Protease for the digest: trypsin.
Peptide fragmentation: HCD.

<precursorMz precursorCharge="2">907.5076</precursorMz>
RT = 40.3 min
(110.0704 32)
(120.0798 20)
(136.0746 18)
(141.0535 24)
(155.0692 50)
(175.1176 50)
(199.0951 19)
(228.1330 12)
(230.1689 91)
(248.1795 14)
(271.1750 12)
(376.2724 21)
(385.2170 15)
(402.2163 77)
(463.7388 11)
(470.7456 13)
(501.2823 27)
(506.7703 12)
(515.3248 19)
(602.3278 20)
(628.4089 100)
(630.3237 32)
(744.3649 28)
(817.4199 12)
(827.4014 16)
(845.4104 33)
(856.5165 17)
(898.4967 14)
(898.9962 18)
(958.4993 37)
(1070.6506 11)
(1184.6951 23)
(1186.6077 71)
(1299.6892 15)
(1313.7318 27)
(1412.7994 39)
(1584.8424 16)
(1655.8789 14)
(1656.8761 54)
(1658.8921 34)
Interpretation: [TMT6plex]-GDVENTILDILGGLR
P(correct): 0.99
Other contenders: n/a
Elemental formula: C76[13C]4H137N20[15N]O26; Calculated mass: 1813.0148 Da; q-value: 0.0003; Observed mass: 1813.001 Da; Residues the ladder does not order: G1-D2, L8-D9, L11-L14
Marked peaks: 175.1176 is y(1) | 228.1330 is internal-LGG | 230.1689 is cleaved tag | 271.1750 is y(2)-17 | 385.2170 is y(4)-17 | 402.2163 is b(2) | 501.2823 is b(3) | 515.3248 is y(5) | 602.3278 is a(4) | 628.4089 is y(6) | 630.3237 is b(4) | 744.3649 is b(5) | 817.4199 is a(6) | 827.4014 is b(6)-18 | 845.4104 is b(6) | 856.5165 is y(8) | 898.4967 is parent-18(2+) | 898.9962 is parent-17(2+) | 958.4993 is b(7) | 1070.6506 is y(10) | 1184.6951 is y(11) | 1186.6077 is b(9) | 1299.6892 is b(10) | 1313.7318 is y(12)